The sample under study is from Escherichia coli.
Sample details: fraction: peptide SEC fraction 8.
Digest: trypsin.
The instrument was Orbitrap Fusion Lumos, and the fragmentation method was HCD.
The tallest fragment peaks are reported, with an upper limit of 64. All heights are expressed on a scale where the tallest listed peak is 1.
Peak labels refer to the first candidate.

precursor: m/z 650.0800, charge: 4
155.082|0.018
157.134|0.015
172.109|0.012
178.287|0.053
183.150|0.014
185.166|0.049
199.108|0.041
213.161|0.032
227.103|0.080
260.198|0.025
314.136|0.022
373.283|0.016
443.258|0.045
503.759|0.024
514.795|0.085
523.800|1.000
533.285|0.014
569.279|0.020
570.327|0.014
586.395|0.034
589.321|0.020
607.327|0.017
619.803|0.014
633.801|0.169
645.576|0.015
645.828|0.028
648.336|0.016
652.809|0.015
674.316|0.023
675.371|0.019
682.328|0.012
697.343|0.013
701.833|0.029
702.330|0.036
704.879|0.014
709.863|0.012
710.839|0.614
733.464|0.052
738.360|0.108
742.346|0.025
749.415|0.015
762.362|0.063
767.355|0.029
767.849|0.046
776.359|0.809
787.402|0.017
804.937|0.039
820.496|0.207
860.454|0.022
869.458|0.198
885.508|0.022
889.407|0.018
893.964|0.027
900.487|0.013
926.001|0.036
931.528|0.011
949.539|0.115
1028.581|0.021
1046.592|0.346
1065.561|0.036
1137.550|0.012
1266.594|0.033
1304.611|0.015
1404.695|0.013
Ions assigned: internal PG 155.082, internal IV-CO 185.166, internal EP-CO 199.108, internal IV 213.161, internal EP 227.103, y2 260.198, internal PES 314.136, y3 373.283, b9++ 503.759, y9-H2O++ 514.795, y9++ 523.800, b10++ 569.279, b5 570.327, y5 586.395, y10++ 589.321, b11++ 633.801, precursor-H2O++++ 645.576, precursor-NH3++++ 645.828, internal PESFNV 674.316, b12++ 682.328, b13-H2O++ 701.833, b13-NH3++ 702.330, b13++ 710.839, y6 733.464, b20+++ 742.346, b14-H2O++ 767.355, b14-NH3++ 767.849, b14++ 776.359, y14-H2O++ 787.402, y7 820.496, b16++ 889.407, y8-H2O 931.528, y8 949.539, y9-H2O 1028.581, y9 1046.592, b10 1137.550, b11 1266.594
Likeliest peptide: KNIVDGNHQMEPGMPESFNVLLK
Certainty: high
Molecular formula: C113H181N31O35S2 | Theoretical neutral mass: 2596.2778 Da | Precursor error: +5.0 ppm | Bonds covered: 13 of 22 | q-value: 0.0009 | Protein: DNA-directed RNA polymerase subunit beta (rpoB, P0A8V4) | Species: Escherichia coli | Measured neutral mass: 2596.291 Da | Termini: one end was not made by the enzyme | Stretches of unproven order: K1-D5, G6-Q9, N19-V20, L22-K23